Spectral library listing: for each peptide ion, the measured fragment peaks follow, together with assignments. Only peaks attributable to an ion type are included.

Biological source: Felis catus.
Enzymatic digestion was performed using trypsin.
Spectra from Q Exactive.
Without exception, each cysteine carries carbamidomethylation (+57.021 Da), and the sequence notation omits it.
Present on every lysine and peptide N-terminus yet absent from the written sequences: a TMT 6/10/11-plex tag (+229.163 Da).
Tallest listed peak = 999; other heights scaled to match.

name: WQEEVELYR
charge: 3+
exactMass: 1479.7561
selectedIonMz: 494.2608
m_z: [102.055, 112.087, 136.076, 158.093, 159.091, 175.119, 201.124, 215.139, 229.119, 230.171, 241.082, 243.134, 259.093, 321.156, 338.184, 388.255, 416.250, 434.238, 451.267, 516.314, 544.308, 562.297, 580.310, 645.357, 673.352, 679.378, 774.396, 785.363, 790.404, 802.393, 901.454]
intensity: [771, 93, 944, 194, 260, 821, 180, 133, 208, 999, 240, 53, 53, 321, 322, 128, 492, 58, 511, 57, 616, 202, 831, 217, 653, 446, 120, 45, 51, 474, 44]
ion: ["Imm-E", "Imm-R-NH3", "Imm-Y", "y1-NH3", "Imm-W", "y1", "EV-CO internal", "EL-CO internal", "EV internal", "intact tag", "EE-H2O internal", "EL internal", "EE internal", "y2-NH3", "y2", "a1", "b1", "y3-NH3", "y3", "a2", "b2", "y4-H2O", "y4", "a3", "b3", "y5", "a4", "b4-NH3", "y6-H2O", "b4", "b5"]
Confidence in the match: confident

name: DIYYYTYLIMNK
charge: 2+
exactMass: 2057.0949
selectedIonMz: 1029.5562
m_z: [136.076, 230.170, 345.198, 376.276, 430.284, 458.282, 490.317, 621.352, 734.440, 784.405, 847.527, 947.474, 1048.515, 1324.646, 1437.733]
intensity: [328, 999, 680, 285, 239, 317, 97, 530, 210, 240, 101, 84, 97, 97, 89]
ion: ["Imm-Y", "intact tag", "b1", "y1", "a2", "b2", "y2", "b3", "y4", "b4", "y5", "b5", "b6", "b8", "b9"]
Confidence in the match: confident

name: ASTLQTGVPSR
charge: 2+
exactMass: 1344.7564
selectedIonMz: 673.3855
m_z: [101.071, 112.088, 158.092, 175.119, 185.092, 230.170, 245.125, 273.213, 301.208, 342.177, 359.206, 388.240, 489.291, 515.297, 602.371, 616.340, 664.380, 730.430, 744.406, 888.501, 987.566, 1045.551]
intensity: [50, 102, 91, 477, 48, 999, 99, 134, 116, 341, 229, 47, 109, 60, 182, 61, 137, 96, 40, 204, 157, 116]
ion: ["Imm-Q", "Imm-R-NH3", "y1-NH3", "y1", "PS internal", "intact tag", "y2-NH3", "a1", "b1", "y3-NH3", "y3", "b2", "b3", "y5", "b4", "y6", "precursor-H2O 2+", "b5", "y7", "b7", "b8", "y10"]
Confidence in the match: confident

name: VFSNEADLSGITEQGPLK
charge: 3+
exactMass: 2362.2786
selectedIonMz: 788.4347
m_z: [101.072, 102.056, 120.081, 155.082, 201.124, 203.103, 215.139, 230.170, 231.097, 254.149, 272.161, 293.710, 301.244, 329.239, 359.155, 376.276, 476.308, 489.360, 563.340, 586.413, 643.435, 677.383, 754.467, 771.500, 778.436, 806.425, 877.463, 900.534, 975.466, 992.489, 1001.583, 1105.576, 1192.606, 1231.619, 1249.627, 1362.709]
intensity: [72, 130, 171, 49, 112, 109, 65, 550, 147, 77, 76, 115, 77, 204, 49, 800, 166, 151, 110, 637, 999, 244, 208, 208, 50, 280, 194, 139, 61, 901, 254, 183, 139, 86, 306, 70]
ion: ["Imm-Q", "Imm-E", "Imm-F", "GP internal", "LS internal", "TE-CO internal", "IT internal", "intact tag", "TE internal", "GIT-H2O internal", "GIT internal", "y3 2+", "a1", "b1", "TEQ internal", "y1", "b2", "y2", "b3", "y3", "y4", "b4", "y5-NH3", "y5", "a5", "b5", "b6", "y6", "b7-NH3", "b7", "y7", "b8", "b9", "b10-H2O", "b10", "b11"]
Confidence in the match: confident

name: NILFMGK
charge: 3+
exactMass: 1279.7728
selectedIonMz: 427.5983
m_z: [104.053, 120.081, 230.170, 316.219, 344.213, 376.275, 429.303, 433.297, 457.297, 542.385, 564.338, 570.381, 711.409, 717.450]
intensity: [278, 999, 367, 86, 744, 123, 355, 896, 888, 44, 293, 561, 133, 142]
ion: ["Imm-M", "Imm-F", "intact tag", "a1", "b1", "y1", "a2", "y2", "b2", "a3", "y3", "b3", "y4", "b4"]
Confidence in the match: confident

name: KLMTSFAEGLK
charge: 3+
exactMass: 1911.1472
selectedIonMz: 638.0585
m_z: [120.081, 230.170, 294.219, 350.761, 376.276, 416.284, 466.804, 489.360, 501.320, 510.322, 546.382, 583.855, 619.374, 632.049, 675.426, 683.895, 712.402, 746.467, 1212.638]
intensity: [744, 999, 131, 159, 622, 272, 240, 111, 91, 331, 330, 226, 174, 84, 242, 139, 96, 170, 96]
ion: ["Imm-F", "intact tag", "b1 2+", "b2 2+", "y1", "b3 2+", "b4 2+", "y2", "b5-H2O 2+", "b5 2+", "y3", "b6 2+", "b7 2+", "precursor-H2O 3+", "y4", "b8 2+", "b9 2+", "y5", "y9"]
Confidence in the match: confident